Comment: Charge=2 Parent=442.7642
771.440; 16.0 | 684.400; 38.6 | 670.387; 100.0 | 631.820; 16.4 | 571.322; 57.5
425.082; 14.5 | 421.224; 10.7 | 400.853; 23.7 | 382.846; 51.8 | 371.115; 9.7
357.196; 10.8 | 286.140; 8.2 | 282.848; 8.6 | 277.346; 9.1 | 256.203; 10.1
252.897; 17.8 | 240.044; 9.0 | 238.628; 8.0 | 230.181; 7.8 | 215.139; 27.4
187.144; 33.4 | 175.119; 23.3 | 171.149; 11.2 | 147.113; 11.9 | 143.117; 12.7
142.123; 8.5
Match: LTVEGPLR, 0.95
Neutral mass: 883.514 Da
Order taken from the database: E4-L7
Peaks accounted for:
* 175.119 = y1
* 187.144 = a2
* 215.139 = b2
* 286.140 = int VEG
* 571.322 = y5
* 670.387 = y6
* 771.440 = y7

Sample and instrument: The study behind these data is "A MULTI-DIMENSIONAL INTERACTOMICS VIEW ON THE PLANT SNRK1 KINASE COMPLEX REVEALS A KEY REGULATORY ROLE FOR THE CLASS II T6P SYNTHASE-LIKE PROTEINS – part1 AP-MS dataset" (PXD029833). organism=Arabidopsis thaliana. The digest was prepared with trypsin.